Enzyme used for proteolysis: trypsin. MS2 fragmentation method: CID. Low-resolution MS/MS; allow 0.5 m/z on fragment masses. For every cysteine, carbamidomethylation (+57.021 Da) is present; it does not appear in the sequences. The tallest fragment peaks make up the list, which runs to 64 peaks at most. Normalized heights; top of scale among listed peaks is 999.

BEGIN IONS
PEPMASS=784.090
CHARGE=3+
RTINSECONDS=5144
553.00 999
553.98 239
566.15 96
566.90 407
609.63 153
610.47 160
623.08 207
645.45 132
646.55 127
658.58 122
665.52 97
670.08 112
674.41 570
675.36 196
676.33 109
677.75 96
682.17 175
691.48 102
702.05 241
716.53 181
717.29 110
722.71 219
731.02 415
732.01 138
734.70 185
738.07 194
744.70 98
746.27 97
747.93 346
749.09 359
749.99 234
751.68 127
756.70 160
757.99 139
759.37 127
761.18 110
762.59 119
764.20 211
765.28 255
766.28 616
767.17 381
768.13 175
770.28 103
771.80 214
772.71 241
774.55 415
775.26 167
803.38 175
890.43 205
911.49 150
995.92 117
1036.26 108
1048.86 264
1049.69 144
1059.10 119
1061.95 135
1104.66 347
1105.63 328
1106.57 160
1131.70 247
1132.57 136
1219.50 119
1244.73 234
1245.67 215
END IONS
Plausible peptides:
1. LAPELDEAAPVLAGLSEPIM[Oxidation]VAK (90%)
Mods: oxidation on M20 | Formula: C105H176N24O34S | Intensity explained: 24% | Backbone bonds with an ion: 6 of 22 | Observed mass: 2349.248 Da
What each peak is:
y6 674.41
b16²⁺ 774.55
b15²⁺ 731.02
y11 1131.70
y12 1244.73
y12 iso1 1245.67
y12²⁺ 623.08
y8 890.43
y6 iso1 675.36
y7 803.38
y15²⁺ 756.70
b12²⁺ 610.47
y11 iso1 1132.57